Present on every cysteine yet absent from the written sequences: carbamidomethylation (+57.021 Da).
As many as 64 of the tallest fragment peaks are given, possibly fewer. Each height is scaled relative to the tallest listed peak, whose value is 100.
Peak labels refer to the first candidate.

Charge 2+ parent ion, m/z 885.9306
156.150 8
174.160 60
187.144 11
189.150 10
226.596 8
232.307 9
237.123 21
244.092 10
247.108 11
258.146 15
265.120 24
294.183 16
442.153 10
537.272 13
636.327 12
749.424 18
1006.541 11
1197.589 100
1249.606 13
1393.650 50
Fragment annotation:
y(12)	1393.650
b(2)	265.120
a(2)	237.123
y(6)	749.424
y(2)	294.183
int. IGS	258.146
y(4)	537.272
y(10)	1249.606
y(5)	636.327
y(8)	1006.541
b(2)-H2O	247.108
int. EN	244.092
Plausible peptides:
1. YTIGSENEQIVNEFK (confidence 0.99)
Molecular formula: C78H119N19O28 | Theoretical neutral mass: 1769.8472 Da | Matched intensity: 50% | Backbone bonds with an ion: 8 of 14 | Precursor neutral mass: 1769.847 Da | Residues the ladder does not order: Y1-T2, G4-S5, E6-N7, E8-Q9, N12-E13, F14-K15

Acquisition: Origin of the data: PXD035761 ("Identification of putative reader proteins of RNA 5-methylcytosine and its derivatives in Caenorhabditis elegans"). The biological source of the sample is Caenorhabditis elegans. Digestion was done with trypsin. Instrument = Q Exactive. Peaks come from MaxQuant's processed lists, in which most multiply charged fragments are given as 1+.